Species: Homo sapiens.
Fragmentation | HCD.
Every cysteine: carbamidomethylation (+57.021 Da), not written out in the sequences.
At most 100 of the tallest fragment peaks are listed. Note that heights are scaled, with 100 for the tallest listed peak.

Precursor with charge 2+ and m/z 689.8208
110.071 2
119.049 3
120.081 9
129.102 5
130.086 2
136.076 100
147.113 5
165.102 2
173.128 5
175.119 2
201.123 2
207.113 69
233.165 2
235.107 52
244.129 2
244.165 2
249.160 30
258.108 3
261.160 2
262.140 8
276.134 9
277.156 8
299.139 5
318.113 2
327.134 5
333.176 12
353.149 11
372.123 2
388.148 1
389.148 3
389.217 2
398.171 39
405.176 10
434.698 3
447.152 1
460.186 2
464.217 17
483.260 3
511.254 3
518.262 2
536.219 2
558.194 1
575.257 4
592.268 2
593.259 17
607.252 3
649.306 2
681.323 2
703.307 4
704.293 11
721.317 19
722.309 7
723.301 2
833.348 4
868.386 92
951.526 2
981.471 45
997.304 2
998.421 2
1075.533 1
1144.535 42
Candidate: AYYIFQEMADK (99%)
Chemical formula: C64H91N13O19S | Theoretical neutral mass: 1377.6275 Da | Intensity explained: 91% | Protein match: Coatomer subunit epsilon (COPE, O14579) | Protein positions: 201-211 | Residues the ladder does not order: A1-Y2
Assigned peaks: imm F = 120.081; y1-H2O = 129.102; y1-NH3 = 130.086; imm Y = 136.076; y1 = 147.113; a2 = 207.113; int(IF-CO) = 233.165; b2 = 235.107; y2-H2O = 244.129; int(YI-CO) = 249.160; int(QE) = 258.108; int(IF) = 261.160; y2 = 262.140; int(FQ) = 276.134; int(YI) = 277.156; int(YY-CO) = 299.139; int(MAD) = 318.113; int(YY) = 327.134; y3 = 333.176; int(QEM) = 389.148; int(IFQ) = 389.217; b3 = 398.171; int(FQE) = 405.176; y7++ = 434.698; int(EMAD) = 447.152; int(QEMA) = 460.186; y4 = 464.217; a4 = 483.260; b4 = 511.254; int(IFQE) = 518.262; int(FQEM) = 536.219; y5 = 593.259; y6-H2O = 703.307; y6-NH3 = 704.293; y6 = 721.317; y7 = 868.386; y8 = 981.471; y9 = 1144.535